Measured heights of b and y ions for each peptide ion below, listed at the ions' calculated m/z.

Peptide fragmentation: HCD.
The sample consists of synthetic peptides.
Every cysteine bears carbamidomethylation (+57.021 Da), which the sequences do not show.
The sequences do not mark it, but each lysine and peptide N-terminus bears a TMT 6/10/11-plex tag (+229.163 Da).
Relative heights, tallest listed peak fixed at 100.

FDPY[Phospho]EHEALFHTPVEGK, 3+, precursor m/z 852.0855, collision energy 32
1558.682/5% <b10>
1411.613/5% <b9>
1227.492/4% <b7>
1143.636/4% <y8>
1031.995/16% <y15++>
996.568/12% <y7>
961.391/3% <b5>
898.898/11% <b12++>
859.509/28% <y6>
848.374/16% <b11++>
797.433/4% <y12++>
779.844/16% <b10++>
758.461/100% <y5>
706.310/33% <b9++>
664.382/3% <y10++>
661.408/4% <y4>
649.768/48% <b8++>
614.250/24% <b7++>
572.322/3% <y8++>
562.340/13% <y3>
549.728/8% <b6++>
498.787/4% <y7++>
492.266/51% <b2>
433.297/14% <y2>
430.258/3% <y6++>
377.239/5% <b1>
376.276/17% <y1>

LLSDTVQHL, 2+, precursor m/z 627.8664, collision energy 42
986.572/14% <b7>
858.513/27% <b6>
759.445/76% <b5>
658.397/100% <b4>
543.370/14% <b3>
456.338/29% <b2>
397.219/1% <y3>
343.254/51% <b1>
269.161/62% <y2>
132.102/1% <y1>

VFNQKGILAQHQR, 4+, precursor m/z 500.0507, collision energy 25
922.522/7% <y8>
779.479/14% <b10++>
752.416/43% <y6>
715.450/14% <b9++>
679.932/21% <b8++>
639.332/50% <y5>
623.390/71% <b7++>
590.350/7% <b3>
568.295/21% <y4>
566.848/100% <b6++>
538.337/21% <b5++>
440.236/29% <y3>
376.712/21% <y6++>
320.170/7% <y5++>
303.178/7% <y2>